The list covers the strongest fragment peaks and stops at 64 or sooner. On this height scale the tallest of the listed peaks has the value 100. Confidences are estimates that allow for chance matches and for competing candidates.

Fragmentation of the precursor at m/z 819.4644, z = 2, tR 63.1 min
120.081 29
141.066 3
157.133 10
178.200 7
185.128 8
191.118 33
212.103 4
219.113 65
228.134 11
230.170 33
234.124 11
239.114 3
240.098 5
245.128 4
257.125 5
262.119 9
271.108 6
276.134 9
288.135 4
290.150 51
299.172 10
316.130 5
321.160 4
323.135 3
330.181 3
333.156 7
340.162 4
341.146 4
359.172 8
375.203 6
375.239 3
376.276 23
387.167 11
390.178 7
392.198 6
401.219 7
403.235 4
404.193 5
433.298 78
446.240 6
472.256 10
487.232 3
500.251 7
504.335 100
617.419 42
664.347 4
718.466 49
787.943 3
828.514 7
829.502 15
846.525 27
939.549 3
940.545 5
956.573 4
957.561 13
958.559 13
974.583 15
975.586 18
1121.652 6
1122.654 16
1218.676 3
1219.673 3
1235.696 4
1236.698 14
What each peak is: 120.081: imm. F | 157.133: internal AL-28 | 185.128: internal AL | 191.118: a2 | 219.113: b2 | 228.134: internal LN | 230.170: cleaved tag | 234.124: internal NF-28 | 257.125: internal QQ | 262.119: internal NF | 276.134: internal FQ | 290.150: b3 | 299.172: internal ALN | 375.203: internal LNF | 375.239: a4 | 376.276: y1 | 390.178: internal NFQ | 403.235: b4 | 404.193: internal FQQ | 433.298: y2 | 446.240: internal FALN | 500.251: b5-17 | 504.335: y3 | 617.419: y4 | 664.347: b6 | 718.466: y5 | 828.514: y6-18 | 829.502: y6-17 | 846.525: y6 | 956.573: y7-18 | 957.561: y7-17 | 958.559: y7-17 isotope | 974.583: y7 | 975.586: y7 isotope | 1121.652: y8 | 1218.676: y9-17 | 1219.673: y9-17 isotope | 1235.696: y9
Sequence: AFALNFQQTIAGK(+229.16) 0.99
Mods: a TMT 6/10/11-plex tag on K13
Molecular formula: C73[13C]4H121N18[15N]O20
Monoisotopic mass: 1636.9140 Da
Bonds covered: 11 of 12
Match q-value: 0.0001
Source protein: Microsomal triglyceride transfer protein large subunit (Mttp, O08601)
Location: 237-249
Taxon: Mus musculus
Order not fixed by the main ion series: A1-F2

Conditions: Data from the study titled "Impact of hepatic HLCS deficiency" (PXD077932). Sample from Mus musculus. Conditions of this sample: run type: fraction series; material: liver; genotype: Hlcs floxed; time: 24 h fasted; tmt mix: eGFP-injected control and iCre-injected Hlcs liver knockout; fraction: 8. The sample was digested using trypsin. MS instrument: Orbitrap Fusion Lumos | fragmentation: HCD.